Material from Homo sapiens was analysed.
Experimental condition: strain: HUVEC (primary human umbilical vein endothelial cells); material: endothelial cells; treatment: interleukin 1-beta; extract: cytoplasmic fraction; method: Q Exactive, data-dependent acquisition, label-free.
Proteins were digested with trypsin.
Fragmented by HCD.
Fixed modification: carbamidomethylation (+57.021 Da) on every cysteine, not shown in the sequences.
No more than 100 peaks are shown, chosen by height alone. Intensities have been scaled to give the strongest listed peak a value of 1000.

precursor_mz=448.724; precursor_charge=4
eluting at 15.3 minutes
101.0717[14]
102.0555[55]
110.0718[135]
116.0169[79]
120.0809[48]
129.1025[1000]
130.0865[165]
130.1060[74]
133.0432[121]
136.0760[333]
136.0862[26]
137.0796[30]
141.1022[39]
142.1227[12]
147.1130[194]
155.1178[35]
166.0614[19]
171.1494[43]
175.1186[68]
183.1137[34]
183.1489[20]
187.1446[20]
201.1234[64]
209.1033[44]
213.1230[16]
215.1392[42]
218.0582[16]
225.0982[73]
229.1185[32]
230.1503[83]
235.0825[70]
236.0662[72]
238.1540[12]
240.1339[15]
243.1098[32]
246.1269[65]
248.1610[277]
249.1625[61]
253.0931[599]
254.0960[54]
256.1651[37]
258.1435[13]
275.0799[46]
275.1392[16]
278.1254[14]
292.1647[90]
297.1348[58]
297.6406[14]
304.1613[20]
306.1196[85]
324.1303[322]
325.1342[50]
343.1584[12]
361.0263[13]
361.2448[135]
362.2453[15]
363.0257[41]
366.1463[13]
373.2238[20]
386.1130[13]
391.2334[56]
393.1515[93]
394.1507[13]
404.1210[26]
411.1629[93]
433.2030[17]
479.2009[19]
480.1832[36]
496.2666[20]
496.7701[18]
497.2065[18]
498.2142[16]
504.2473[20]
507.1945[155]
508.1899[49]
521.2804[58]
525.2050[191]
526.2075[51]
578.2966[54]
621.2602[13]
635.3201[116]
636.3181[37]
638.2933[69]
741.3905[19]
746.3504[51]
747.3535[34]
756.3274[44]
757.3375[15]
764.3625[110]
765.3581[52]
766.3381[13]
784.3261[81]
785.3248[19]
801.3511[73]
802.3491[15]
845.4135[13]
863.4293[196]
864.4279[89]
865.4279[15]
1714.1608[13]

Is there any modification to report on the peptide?
No, nothing to report.

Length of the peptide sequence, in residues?
It has 16 residues.

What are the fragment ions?
y1 +K (147.1130), y2 +T (248.1610), y3 +I (361.2448), y4 +C (521.2804), y5 +G (578.2966), y6 +G (635.3201), y7 +E (764.3625), y8 +V (863.4293), y9++ +K (496.2666), b2 +DH (253.0931), b3 +A (324.1303), b4 +S (411.1629), b5 +N (525.2050), b6 +I (638.2933), b7 +Y (801.3511), y1-H2O (129.1025), y1-NH3 (130.0865), y2-H2O (230.1503), y4-NH3 (504.2473), y7-H2O (746.3504), y8-H2O (845.4135), b2-H2O (235.0825), b3-H2O (306.1196), b4-H2O (393.1515), b5-H2O (507.1945), b6-NH3 (621.2602), b7-NH3 (784.3261), a2 (225.0982), int(IT-CO) (187.1446), int(VE-CO) (201.1234), int(HA) (209.1033), int(IT) (215.1392), int(GC) (218.0582), int(VE) (229.1185), int(GGC) (275.0799), int(YK) (292.1647), int(YKV) (391.2334), int(EGGC) (404.1210), imm. E (102.0555), imm. H (110.0718), imm. C(cam) (133.0432), imm. Y (136.0760), y1-H2O isotope (130.1060), imm. Y isotope (137.0796), y2 isotope (249.1625), b2 isotope (254.0960), b3 isotope (325.1342), y3 isotope (362.2453), b4-H2O isotope (394.1507), y9++ isotope (496.7701), b5 isotope (526.2075), y6 isotope (636.3181), y7-H2O isotope (747.3535), b7-NH3 isotope (785.3248), b7 isotope (802.3491), y8 isotope (864.4279), y8 2nd isotope (865.4279)

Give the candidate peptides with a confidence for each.
DHASNIYKVEGGCITK
Estimated confidence: 0.99

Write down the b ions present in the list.
b2, b3, b4, b5, b6 and b7.

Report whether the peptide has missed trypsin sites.
The missed-cleavage count is 1, with no cut after K8.

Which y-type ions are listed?
y1, y2, y3, y4, y5, y6, y7, y8 and y9.